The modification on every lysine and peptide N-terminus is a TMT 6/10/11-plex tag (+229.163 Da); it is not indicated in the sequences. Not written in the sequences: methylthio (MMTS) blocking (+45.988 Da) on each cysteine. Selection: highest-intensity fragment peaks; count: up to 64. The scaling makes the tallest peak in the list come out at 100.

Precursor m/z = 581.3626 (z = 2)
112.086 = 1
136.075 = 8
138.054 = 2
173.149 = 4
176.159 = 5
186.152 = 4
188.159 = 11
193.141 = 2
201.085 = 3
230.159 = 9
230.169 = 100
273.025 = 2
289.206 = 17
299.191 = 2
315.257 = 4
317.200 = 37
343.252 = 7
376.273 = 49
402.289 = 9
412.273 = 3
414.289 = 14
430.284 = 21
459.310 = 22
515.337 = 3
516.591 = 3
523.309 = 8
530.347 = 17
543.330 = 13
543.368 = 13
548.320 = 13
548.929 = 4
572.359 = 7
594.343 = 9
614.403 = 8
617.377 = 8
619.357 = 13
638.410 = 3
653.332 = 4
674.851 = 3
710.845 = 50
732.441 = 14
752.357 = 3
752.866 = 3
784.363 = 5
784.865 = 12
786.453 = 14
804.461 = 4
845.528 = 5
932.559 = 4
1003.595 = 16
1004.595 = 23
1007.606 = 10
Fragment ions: 230.169: tag ion, 289.206: a1, 317.200: b1, 376.273: y1, 402.289: a2, 412.273: b2-H2O, 430.284: b2, 543.368: b3, 548.320: y3, 572.359: precursor-H2O++, 614.403: b4, 619.357: y4, 732.441: y5, 786.453: b6, 845.528: y6
Call: SILAGDK
Estimated confidence: 0.98
Modified residues: only the fixed ones; Cleavages seen: 5 of 6; Observed mass: 1160.711 Da

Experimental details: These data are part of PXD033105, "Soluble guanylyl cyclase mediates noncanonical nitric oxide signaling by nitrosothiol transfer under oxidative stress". Organisms in this study: Mus musculus and Rattus norvegicus. Protein cleavage by trypsin. Analysis was carried out on Q Exactive HF.